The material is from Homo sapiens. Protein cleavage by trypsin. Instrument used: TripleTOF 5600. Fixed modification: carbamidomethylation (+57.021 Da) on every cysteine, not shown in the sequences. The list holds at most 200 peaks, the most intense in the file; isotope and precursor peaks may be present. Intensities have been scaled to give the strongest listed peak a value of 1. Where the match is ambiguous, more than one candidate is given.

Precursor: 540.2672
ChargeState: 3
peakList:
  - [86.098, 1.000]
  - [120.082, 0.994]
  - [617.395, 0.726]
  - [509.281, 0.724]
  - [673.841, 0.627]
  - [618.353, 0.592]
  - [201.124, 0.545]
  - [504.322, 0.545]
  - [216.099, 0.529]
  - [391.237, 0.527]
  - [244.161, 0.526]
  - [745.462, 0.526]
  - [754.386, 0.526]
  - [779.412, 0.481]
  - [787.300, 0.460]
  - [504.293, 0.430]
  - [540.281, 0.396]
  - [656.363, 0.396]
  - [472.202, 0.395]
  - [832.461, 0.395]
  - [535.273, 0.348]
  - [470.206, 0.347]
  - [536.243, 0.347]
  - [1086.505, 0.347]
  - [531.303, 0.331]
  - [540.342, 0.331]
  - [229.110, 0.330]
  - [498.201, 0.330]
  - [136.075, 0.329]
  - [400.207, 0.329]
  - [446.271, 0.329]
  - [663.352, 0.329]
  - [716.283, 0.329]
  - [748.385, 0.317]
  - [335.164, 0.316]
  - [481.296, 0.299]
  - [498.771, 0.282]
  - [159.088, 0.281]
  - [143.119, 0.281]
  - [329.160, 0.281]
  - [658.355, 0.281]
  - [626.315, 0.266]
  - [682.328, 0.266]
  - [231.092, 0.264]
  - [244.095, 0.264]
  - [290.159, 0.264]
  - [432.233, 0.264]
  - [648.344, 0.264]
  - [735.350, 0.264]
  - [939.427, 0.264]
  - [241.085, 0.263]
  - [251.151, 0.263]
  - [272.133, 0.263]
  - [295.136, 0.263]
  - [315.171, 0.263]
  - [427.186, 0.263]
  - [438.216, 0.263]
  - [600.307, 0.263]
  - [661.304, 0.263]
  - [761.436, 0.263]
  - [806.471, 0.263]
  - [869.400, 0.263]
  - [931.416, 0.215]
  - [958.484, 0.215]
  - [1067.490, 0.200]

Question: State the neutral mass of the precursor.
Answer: 1617.780 Da. Working: subtract the proton mass 1.00728 from the m/z, then multiply by 3.

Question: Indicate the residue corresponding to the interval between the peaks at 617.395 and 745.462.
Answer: A difference of 128.067 is observed; it matches glutamine (Q), residue mass 128.059.

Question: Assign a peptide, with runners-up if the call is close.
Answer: AGDVEEDASQLIFPK
Estimated confidence: secure
Other candidates: nothing close

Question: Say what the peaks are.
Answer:
391.237,y3
504.322,y4
617.395,y5
745.462,y6
244.095,b3
472.202,b5
716.283,b7
787.300,b8
216.099,a3
86.098,imm(L/I)
120.082,imm(F)